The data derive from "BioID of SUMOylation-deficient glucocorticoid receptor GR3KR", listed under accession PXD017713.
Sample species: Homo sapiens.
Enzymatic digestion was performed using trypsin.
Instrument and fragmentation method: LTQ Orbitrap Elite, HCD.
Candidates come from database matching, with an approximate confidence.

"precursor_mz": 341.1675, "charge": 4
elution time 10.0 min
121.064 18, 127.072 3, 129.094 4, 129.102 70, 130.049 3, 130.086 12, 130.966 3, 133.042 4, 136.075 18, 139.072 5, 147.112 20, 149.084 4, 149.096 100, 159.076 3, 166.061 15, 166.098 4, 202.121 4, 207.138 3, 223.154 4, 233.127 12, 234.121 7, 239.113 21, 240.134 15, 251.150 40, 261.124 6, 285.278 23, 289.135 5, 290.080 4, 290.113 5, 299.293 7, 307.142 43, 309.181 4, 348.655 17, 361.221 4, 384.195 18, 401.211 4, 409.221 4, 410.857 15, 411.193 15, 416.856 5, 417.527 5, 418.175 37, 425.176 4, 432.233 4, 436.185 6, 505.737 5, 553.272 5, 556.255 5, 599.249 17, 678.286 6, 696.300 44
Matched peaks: 147.112 (y1); 307.142 (y2); 436.185 (y3); 599.249 (y4); 696.300 (y5); 348.655 (y5++); 505.737 (y8++); 556.255 (y9++); 416.856 (y10+++); 251.150 (b2); 409.221 (b4); 129.102 (y1-H2O); 130.086 (y1-NH3); 289.135 (y2-H2O); 290.113 (y2-NH3); 418.175 (y3-H2O); 678.286 (y5-H2O); 223.154 (a2); 159.076 (internal-TG); 233.127 (internal-PY-CO); 239.113 (internal-HT); 261.124 (internal-PY); 290.080 (internal-EC(cam)); 425.176 (internal-HTGE); 133.042 (C(cam) immonium); 136.075 (Y immonium)
Sequences that fit:
  IHTGEKPYEC(cam)K [50%]
  LHTGEKPYEC(cam)K [50%]
Precursor neutral mass: 1360.641 Da